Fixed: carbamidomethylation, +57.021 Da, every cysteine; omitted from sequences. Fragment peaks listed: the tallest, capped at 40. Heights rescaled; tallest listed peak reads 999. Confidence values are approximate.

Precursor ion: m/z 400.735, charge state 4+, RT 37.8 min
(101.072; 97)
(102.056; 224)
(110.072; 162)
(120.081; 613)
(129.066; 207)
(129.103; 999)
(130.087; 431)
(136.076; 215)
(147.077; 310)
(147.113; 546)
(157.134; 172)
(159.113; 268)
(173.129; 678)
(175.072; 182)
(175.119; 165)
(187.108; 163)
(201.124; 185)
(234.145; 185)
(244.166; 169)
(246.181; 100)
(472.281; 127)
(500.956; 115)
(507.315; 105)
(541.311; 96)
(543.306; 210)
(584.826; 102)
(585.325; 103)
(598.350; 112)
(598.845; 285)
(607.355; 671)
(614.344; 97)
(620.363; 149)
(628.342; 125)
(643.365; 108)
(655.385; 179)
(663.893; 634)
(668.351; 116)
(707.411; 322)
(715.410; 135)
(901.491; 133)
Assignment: VSSLAERVDRLQVK
Confidence: 99%
Alternatives: none in contention
PTMs: none | Chemical formula: C68H122N22O22 | Calculated mass: 1598.9104 Da | Intensity explained: 68% | From protein: Actin-binding protein WASF2 (WASF2, Q9Y6W5) | Protein positions: 65-78 | Measured neutral mass: 1598.911 Da | Order taken from the database: A5-E6, R7-R10, L11-Q12
Fragment annotation:
* 101.072 = immonium Q
* 102.056 = immonium E
* 129.103 = y1-H2O
* 130.087 = y1-NH3
* 147.077 = internal-SS-CO
* 147.113 = y1
* 159.113 = a2
* 173.129 = internal-SL-CO
* 175.072 = internal-SS
* 187.108 = b2
* 201.124 = internal-SL
* 244.166 = y4++
* 246.181 = y2
* 500.956 = y13+++
* 507.315 = y8++
* 598.350 = y10-H2O++
* 598.845 = y10-NH3++
* 607.355 = y10++
* 655.385 = y11-NH3++
* 663.893 = y11++
* 707.411 = y12++

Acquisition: The specimen is from Homo sapiens. Conditions of this sample: material: peripheral blood mononuclear cells; treatment: inflammatory stimulation; extract: cytoplasmic protein fraction; method: Q Exactive, shotgun LC-MS/MS. Cleavage enzyme: trypsin. Fragmentation | HCD.